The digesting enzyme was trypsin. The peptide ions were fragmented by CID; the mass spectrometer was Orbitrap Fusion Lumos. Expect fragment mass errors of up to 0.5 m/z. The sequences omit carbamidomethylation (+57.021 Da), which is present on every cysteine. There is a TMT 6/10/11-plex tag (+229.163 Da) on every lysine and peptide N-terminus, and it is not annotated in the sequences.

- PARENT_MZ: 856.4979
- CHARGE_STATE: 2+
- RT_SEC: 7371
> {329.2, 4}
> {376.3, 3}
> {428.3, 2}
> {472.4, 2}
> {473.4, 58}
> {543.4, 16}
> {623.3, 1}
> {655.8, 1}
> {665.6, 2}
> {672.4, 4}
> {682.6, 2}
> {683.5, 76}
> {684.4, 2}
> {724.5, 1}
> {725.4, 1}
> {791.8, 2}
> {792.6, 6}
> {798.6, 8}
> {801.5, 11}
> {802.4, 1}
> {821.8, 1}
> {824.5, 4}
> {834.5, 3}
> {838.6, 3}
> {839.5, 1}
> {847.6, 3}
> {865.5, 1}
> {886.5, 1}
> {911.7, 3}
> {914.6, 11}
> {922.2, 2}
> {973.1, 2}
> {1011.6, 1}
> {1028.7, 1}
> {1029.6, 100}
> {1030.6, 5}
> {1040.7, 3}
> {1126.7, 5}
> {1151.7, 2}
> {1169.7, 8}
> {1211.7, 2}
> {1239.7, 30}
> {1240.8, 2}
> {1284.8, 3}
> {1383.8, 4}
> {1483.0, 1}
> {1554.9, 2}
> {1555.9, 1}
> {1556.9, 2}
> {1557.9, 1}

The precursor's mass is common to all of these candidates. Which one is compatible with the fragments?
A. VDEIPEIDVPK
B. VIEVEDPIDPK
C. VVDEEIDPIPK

Pick C, VVDEEIDPIPK. Looking at matched b and y ions, we get 5 for A, 8 for B and 18 for C.

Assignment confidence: confident, 99%
Peak annotations: b1 at 329.2; y1 at 376.3; b2 at 428.3; y2 at 473.4; b3 at 543.4; b4 at 672.4; y4 at 683.5; y4 iso1 at 684.4; y5 at 798.6; b5 at 801.5; b5 iso1 at 802.4; p-H2O^2 at 847.6; y6 at 911.7; b6 at 914.6; b7-H2O at 1011.6; b7 at 1029.6; b7 iso1 at 1030.6; y7 at 1040.7; b8 at 1126.7; y8-H2O at 1151.7; y8 at 1169.7; a9 at 1211.7; b9 at 1239.7; b9 iso1 at 1240.8; y9 at 1284.8; y10 at 1383.8